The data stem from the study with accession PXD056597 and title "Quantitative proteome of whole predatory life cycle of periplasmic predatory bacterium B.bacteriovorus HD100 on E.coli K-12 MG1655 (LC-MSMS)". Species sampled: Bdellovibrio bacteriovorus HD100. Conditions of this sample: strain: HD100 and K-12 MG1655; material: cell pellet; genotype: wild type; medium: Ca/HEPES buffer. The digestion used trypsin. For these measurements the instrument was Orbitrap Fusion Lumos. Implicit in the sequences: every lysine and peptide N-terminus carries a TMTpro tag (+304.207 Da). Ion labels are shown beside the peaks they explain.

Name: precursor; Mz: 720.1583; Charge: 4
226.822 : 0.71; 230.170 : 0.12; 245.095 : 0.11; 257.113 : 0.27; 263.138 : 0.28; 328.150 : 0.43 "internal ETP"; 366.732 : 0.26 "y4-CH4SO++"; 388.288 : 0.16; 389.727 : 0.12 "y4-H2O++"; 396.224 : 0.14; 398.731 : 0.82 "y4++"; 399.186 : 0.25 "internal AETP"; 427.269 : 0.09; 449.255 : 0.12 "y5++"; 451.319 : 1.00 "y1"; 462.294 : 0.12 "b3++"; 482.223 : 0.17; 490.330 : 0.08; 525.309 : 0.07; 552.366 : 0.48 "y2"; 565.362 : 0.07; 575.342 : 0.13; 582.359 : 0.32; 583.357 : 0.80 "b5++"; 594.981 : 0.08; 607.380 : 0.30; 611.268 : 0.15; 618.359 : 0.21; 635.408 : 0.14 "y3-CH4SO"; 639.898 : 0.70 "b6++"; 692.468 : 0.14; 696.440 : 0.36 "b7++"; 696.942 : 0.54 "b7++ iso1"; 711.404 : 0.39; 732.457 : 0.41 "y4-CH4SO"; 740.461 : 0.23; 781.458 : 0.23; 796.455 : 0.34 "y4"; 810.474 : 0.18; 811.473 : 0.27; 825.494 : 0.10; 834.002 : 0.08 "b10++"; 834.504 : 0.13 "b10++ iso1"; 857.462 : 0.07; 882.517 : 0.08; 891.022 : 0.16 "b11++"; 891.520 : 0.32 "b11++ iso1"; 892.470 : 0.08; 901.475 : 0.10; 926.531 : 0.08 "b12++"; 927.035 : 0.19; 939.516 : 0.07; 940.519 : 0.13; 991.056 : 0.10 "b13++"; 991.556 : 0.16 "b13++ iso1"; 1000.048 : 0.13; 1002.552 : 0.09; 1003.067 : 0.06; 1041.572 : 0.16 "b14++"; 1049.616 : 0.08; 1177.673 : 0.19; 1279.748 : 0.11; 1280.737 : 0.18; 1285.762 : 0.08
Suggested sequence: EGKLEILSTSNAETPM[Oxidation]TK (prob. 99%)
Modifications: oxidation on M16 | Calculated monoisotopic mass: 2876.5987 Da | Mass error: +1.9 ppm | Cleavages seen: 11 of 17 | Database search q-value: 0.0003 | Taxon: Bdellovibrio bacteriovorus | Measured neutral mass: 2876.604 Da